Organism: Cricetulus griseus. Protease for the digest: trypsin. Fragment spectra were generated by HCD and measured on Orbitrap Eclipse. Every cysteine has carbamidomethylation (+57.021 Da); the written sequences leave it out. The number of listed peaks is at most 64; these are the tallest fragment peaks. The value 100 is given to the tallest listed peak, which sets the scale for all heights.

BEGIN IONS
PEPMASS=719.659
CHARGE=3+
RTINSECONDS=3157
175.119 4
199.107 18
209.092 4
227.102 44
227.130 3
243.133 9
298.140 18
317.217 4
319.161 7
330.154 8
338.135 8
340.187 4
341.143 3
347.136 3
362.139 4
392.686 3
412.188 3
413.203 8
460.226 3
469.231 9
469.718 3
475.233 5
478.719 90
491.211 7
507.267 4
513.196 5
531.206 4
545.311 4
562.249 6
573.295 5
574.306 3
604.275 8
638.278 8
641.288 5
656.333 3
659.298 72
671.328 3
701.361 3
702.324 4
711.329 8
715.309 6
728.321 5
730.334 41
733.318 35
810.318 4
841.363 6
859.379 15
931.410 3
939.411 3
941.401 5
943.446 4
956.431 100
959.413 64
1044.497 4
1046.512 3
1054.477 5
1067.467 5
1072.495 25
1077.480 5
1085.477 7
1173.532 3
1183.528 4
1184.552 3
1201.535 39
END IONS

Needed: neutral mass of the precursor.
(m/z − 1.00728) × 3 = 2155.955 Da.

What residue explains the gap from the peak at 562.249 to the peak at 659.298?
The step is 97.049; proline (P) has residue mass 97.053 and matches it.

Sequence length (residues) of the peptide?
Its length is 20 residues.

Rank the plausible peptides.
1) KSCVEEPELEPEAPAGDGDK, confident, 99%

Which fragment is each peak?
[(956.431, "y10"), (478.719, "y10 2+"), (659.298, "y7"), (959.413, "b8"), (227.102, "internal-EP"), (730.334, "y8"), (1201.535, "b10"), (733.318, "b6"), (1072.495, "b9"), (199.107, "b2-NH3"), (298.140, "internal-PEA"), (859.379, "y9"), (243.133, "internal-EL"), (469.231, "internal-EPEL"), (330.154, "y7 2+"), (604.275, "b5"), (319.161, "y3"), (1085.477, "y11"), (491.211, "y5"), (715.309, "b6-H2O"), (841.363, "y9-H2O"), (562.249, "y6"), (1054.477, "b9-H2O"), (513.196, "internal-PAGDGD"), (1067.467, "y11-H2O"), (941.401, "b8-H2O"), (475.233, "b4"), (641.288, "y7-H2O"), (1183.528, "b10-H2O"), (1044.497, "a9"), (209.092, "internal-EP-H2O"), (340.187, "internal-PEL"), (341.143, "internal-PAGD"), (347.136, "internal-SCV"), (469.718, "y10-H2O 2+"), (939.411, "y10-NH3")]

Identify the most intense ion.
m/z 956.431: y10, the last 10 residues (PEAPAGDGDK), charge 1+.

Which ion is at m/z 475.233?
That's b4 at m/z 475.233, in other words the first 4 residues (KSCV), charge 1+.

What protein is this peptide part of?
Heparin binding growth factor (Hdgf, A0A8C2LZG3), residues 106 to 125; it is shared, with other genes numbering 1.

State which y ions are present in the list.
y3, y5, y6, y7, y8, y9, y10 and y11.